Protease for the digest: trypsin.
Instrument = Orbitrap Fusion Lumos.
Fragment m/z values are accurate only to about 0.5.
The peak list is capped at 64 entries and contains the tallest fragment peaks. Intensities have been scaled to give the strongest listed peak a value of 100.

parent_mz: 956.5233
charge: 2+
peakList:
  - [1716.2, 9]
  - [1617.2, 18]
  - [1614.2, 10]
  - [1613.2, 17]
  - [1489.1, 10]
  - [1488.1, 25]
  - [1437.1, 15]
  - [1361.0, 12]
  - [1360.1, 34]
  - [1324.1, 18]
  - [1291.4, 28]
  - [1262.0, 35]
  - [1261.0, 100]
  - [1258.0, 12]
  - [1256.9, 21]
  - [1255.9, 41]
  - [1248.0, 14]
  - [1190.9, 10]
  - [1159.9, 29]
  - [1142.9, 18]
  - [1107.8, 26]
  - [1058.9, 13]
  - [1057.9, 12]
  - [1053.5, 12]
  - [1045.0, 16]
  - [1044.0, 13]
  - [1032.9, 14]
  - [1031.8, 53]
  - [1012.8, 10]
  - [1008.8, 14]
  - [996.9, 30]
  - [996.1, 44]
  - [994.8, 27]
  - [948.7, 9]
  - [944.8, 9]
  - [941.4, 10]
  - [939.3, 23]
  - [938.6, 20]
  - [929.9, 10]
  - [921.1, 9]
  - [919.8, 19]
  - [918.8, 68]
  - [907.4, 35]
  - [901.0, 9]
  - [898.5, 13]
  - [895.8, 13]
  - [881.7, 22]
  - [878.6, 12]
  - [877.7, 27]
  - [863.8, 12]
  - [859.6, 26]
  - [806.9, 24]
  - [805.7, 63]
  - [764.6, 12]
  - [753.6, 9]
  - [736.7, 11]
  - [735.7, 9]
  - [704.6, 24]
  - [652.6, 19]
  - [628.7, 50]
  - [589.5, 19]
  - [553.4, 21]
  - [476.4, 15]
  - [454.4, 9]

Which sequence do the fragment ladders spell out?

The precursor at m/z 956.5233 with charge 2+ has a neutral mass of 1911.032 Da.

y series read C-terminus first; origin at water plus a proton (19.018):
y? 476.4: +457.4 = an open gap
y? 589.5: +113.1 = L/I
y? 704.6: +115.1 = D
y? 805.7: +101.1 = T
y? 918.8: +113.1 = L/I
y? 1031.8: +113.0 = L/I
y? 1159.9: +128.1 = K/Q
y? 1261.0: +101.1 = T
y? 1360.1: +99.1 = V
y? 1488.1: +128.0 = K/Q
y? 1617.2: +129.1 = E
y? 1716.2: +99.0 = V
Step from the final y ion to the whole peptide (MH+): 195.8 = perhaps P + V (order unknown)

b ladder, read from the N-terminal end, beginning with a proton (1.007):
b? 553.4: +552.4 = an open gap
b? 652.6: +99.2 = V
b? 753.6: +101.0 = T
b? 881.7: +128.1 = K/Q
b? 994.8: +113.1 = L/I
b? 1107.8: +113.0 = L/I
b? 1324.1: +216.3 = perhaps C + L/I, or D + T, or E + S (order unknown)
b? 1437.1: +113.0 = L/I
Last b ion to whole peptide (MH+, less water): 456.9 = an open gap

These singly charged ions give only part of the sequence: [gap 195.8]VE(K/Q)VT(K/Q)LLTDL[gap 457.4]. L stands for leucine or isoleucine, which have the same mass.

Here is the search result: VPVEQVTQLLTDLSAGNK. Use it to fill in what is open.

195.8: VP, 196.121 by calculation
457.4: SAGNK, 457.228 by calculation
The peptide's calculated mass is 1911.031 Da.

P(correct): 99%
Labelled peaks: 476.4 is y(5), 553.4 is b(5), 589.5 is y(6), 652.6 is b(6), 704.6 is y(7), 735.7 is b(7)-H2O, 736.7 is b(7)-NH3, 753.6 is b(7), 805.7 is y(8), 806.9 is y(8) 13C, 881.7 is b(8), 907.4 is y(17)++, 918.8 is y(9), 919.8 is y(9) 13C, 994.8 is b(9), 1031.8 is y(10), 1032.9 is y(10) 13C, 1107.8 is b(10), 1159.9 is y(11), 1190.9 is b(11)-H2O, 1261.0 is y(12), 1262.0 is y(12) 13C, 1324.1 is b(12), 1360.1 is y(13), 1361.0 is y(13) 13C, 1437.1 is b(13), 1488.1 is y(14), 1489.1 is y(14) 13C, 1617.2 is y(15), 1716.2 is y(16)